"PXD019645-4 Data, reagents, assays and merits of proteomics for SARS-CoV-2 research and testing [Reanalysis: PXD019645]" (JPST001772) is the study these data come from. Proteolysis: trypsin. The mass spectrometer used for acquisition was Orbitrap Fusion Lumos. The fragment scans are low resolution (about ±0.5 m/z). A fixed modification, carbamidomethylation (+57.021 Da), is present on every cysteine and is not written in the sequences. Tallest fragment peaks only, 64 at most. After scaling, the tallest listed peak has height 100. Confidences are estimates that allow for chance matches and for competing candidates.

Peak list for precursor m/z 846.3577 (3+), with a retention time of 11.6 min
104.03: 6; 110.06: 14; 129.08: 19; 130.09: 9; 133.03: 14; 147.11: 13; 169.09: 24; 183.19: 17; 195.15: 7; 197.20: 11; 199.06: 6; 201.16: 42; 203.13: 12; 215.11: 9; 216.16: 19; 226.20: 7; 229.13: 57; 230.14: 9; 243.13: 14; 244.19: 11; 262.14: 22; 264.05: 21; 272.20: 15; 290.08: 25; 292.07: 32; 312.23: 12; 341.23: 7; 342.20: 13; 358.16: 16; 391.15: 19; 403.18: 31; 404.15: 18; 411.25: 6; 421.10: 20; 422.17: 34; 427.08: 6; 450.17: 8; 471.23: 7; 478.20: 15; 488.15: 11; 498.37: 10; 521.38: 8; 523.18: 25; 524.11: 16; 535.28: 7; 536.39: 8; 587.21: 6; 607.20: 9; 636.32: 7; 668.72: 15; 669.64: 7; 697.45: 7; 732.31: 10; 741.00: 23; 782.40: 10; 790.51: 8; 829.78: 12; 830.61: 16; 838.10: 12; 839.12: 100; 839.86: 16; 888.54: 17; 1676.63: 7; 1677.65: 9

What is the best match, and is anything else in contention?
LDLECMVPVSGHENCCLTCDK [secure, 99%]

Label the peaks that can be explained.
y1	147.11
y2	262.14
y3	422.17
y4	523.18
y5	636.32
y10++	668.72
y11++	697.45
y12++	741.00
y13++	790.51
y14	1676.63
y14++	839.12
y15++	888.54
b2	229.13
b3	342.20
b4	471.23
y1-H2O	129.08
y13-H2O+++	521.38
b14-H2O++	782.40
a2	201.16
immonium M	104.03
immonium H	110.06
y14 M+1	1677.65